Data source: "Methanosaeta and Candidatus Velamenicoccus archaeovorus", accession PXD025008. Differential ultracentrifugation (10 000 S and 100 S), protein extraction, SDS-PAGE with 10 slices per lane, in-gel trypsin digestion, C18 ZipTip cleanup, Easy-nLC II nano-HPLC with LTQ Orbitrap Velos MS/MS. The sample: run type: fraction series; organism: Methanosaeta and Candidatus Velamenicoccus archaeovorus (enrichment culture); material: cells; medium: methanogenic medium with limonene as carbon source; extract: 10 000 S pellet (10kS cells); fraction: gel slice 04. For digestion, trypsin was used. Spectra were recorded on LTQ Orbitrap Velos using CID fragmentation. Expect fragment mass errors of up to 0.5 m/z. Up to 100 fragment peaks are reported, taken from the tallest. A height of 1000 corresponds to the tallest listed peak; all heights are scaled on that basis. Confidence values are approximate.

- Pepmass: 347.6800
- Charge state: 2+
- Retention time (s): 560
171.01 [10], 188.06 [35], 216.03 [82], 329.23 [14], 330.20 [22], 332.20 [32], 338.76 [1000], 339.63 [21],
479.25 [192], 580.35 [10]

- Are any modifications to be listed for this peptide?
  None to report.

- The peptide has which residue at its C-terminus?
  It is lysine (K).

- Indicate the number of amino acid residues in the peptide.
  Residues: 7.

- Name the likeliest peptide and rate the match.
  NTFGAGK
Reliability: very strong, 99%

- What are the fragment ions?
  188.06 → a2
216.03 → b2
332.20 → y4
338.76 → prec-18^2
479.25 → y5
580.35 → y6